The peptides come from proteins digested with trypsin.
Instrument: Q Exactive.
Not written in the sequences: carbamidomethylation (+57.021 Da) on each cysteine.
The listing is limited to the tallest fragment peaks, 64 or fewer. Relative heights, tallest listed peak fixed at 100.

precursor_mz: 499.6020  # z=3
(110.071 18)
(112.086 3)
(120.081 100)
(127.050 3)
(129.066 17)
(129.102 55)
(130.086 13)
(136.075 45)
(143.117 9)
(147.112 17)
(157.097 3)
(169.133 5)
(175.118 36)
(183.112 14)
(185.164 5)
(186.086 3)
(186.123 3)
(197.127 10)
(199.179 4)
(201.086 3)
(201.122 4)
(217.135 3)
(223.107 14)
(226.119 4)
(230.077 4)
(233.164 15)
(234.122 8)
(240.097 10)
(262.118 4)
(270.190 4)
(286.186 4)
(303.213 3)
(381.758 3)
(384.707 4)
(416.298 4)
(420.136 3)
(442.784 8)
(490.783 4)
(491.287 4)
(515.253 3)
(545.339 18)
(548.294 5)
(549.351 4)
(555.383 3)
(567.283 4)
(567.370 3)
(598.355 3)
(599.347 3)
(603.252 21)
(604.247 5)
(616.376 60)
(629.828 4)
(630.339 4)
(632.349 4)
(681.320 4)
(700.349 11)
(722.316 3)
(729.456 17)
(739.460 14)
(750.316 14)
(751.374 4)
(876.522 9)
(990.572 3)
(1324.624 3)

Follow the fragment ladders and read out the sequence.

Charge 3+ and m/z 499.6020 put the neutral mass of the precursor at 1495.784 Da.

Take water plus a proton (19.018) as the start and read the y series from the C-terminus:
y1 175.118: +156.100 = R
y2 303.213: +128.095 = K
y3 416.298: +113.085 = L/I
y4 545.339: +129.041 = E
y5 616.376: +71.037 = A
y6 729.456: +113.080 = L/I
y7 876.522: +147.066 = F
y8 990.572: +114.050 = N
The whole peptide (MH+) lies 506.22 above the last y ion, matching a gap, left open

Putting the steps together: <gap 506.22>NFLAELKR. This is not a full sequence. Each L may be isoleucine.

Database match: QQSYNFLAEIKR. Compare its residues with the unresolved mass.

QQSY accounts for the 506.22 gap (calc. 506.213).
Calculated mass 1495.778 Da; observed 1495.784 Da.

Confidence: very high
Labelled peaks: imm(R-17) at 112.086 | imm(F) at 120.081 | imm(Y) at 136.075 | y1 at 175.118 | internal AE at 201.086 | internal NF-28 at 234.122 | b2-17 at 240.097 | internal NF at 262.118 | y2-17 at 286.186 | y2 at 303.213 | y3 at 416.298 | y4 at 545.339 | y5-17 at 599.347 | b5-18 at 603.252 | y5 at 616.376 | y6 at 729.456 | b6-18 at 750.316 | y7 at 876.522 | y8 at 990.572